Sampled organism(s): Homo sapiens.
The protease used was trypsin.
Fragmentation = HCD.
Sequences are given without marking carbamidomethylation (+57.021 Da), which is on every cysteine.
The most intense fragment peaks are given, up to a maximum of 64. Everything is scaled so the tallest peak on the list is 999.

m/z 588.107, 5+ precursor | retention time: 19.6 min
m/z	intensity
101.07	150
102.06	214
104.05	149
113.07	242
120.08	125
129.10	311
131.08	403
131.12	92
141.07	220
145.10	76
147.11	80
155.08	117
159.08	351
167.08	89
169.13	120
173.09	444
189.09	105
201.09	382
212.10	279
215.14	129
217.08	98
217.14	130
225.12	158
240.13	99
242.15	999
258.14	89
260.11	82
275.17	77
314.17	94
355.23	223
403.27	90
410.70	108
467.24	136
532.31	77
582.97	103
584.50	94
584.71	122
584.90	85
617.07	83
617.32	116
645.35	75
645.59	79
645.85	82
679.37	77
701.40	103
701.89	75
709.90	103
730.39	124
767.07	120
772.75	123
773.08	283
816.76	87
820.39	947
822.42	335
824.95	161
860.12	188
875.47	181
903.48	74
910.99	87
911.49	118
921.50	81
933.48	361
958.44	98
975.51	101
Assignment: GTAELMQQKEATTEQQLKELFEKQK
Conf.: 0.99
Formula: C126H210N34O44S
Monoisotopic mass: 2935.4961 Da
Matched intensity: 40%
Protein: Betaine--homocysteine S-methyltransferase 1 (BHMT, Q93088)
Residues: 378-402
Organism: Homo sapiens
Assigned peaks:
101.07	150	Q immonium
102.06	214	E immonium
104.05	149	M immonium
113.07	242	unknown
120.08	125	F immonium
129.10	311	y1-H2O
131.08	403	a2
131.12	92	unknown
141.07	220	b2-H2O
145.10	76	unknown
147.11	80	y1
155.08	117	unknown
159.08	351	b2
167.08	89	unknown
169.13	120	unknown
173.09	444	unknown
189.09	105	unknown
201.09	382	unknown
212.10	279	b3-H2O
215.14	129	unknown
217.08	98	unknown
217.14	130	unknown
225.12	158	unknown
240.13	99	unknown
242.15	999	unknown
258.14	89	y2-NH3
260.11	82	unknown
275.17	77	y2
314.17	94	internal-AEL
355.23	223	unknown
403.27	90	y3
410.70	108	unknown
467.24	136	unknown
532.31	77	y4
582.97	103	unknown
584.50	94	precursor-H2O^5+
584.71	122	precursor-NH3^5+
584.90	85	unknown
617.07	83	unknown
617.32	116	unknown
645.35	75	unknown
645.59	79	unknown
645.85	82	unknown
679.37	77	y5
701.40	103	y11-NH3^2+
701.89	75	unknown
709.90	103	y11^2+
730.39	124	unknown
767.07	120	unknown
772.75	123	unknown
773.08	283	unknown
816.76	87	unknown
820.39	947	unknown
822.42	335	y20^3+
824.95	161	y13^2+
860.12	188	y21^3+
875.47	181	y14^2+
903.48	74	unknown
910.99	87	y15^2+
911.49	118	y15^2+ isotope
921.50	81	y7
933.48	361	unknown
958.44	98	unknown
975.51	101	y16^2+